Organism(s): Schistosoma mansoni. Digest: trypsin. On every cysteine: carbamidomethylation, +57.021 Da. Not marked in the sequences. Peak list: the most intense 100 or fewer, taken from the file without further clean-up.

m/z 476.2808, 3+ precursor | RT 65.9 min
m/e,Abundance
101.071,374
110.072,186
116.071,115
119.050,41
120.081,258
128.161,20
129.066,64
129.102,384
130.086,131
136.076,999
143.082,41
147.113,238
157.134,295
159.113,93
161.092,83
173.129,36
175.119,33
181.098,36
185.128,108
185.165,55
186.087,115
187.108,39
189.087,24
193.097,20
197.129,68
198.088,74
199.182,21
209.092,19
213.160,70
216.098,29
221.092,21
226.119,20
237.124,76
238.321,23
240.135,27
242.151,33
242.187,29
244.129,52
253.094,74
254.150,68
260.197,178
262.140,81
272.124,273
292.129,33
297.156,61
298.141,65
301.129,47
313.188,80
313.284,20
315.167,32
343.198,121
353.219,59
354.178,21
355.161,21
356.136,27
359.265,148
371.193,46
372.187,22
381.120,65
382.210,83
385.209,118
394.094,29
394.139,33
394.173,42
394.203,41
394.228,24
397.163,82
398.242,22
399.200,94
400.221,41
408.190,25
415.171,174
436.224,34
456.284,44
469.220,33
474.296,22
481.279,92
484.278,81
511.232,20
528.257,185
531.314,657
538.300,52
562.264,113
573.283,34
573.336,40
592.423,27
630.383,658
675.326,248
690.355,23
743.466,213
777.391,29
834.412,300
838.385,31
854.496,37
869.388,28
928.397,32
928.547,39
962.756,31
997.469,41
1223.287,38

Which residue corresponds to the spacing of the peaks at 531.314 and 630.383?
The separation is 99.069, consistent with valine (V) at residue mass 99.068.

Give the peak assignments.
147.11 y1 | 260.20 y2 | 359.27 y3 | 474.30 y4 | 531.31 y5 | 630.38 y6 | 743.47 y7 | 928.55 y9 | 185.13 b2 | 313.19 b3 | 400.22 b4 | 129.10 y1-H2O | 130.09 y1-NH3 | 242.19 y2-H2O | 456.28 y4-H2O | 854.50 y8-NH3 | 382.21 b4-H2O | 481.28 b5-H2O | 538.30 b6-H2O | 157.13 a2 | 226.12 int(SVG-H2O) | 244.13 int(SVG) | 272.12 int(VGD) | 297.16 int(QSV-H2O) | 315.17 int(QSV) | 371.19 int(VGDV) | 372.19 int(QSVG) | 385.21 int(IVGD) | 398.24 int(VGQI) | 101.07 Q immonium

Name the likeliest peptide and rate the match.
1. ALQSVGQIVGDVLK, 0.99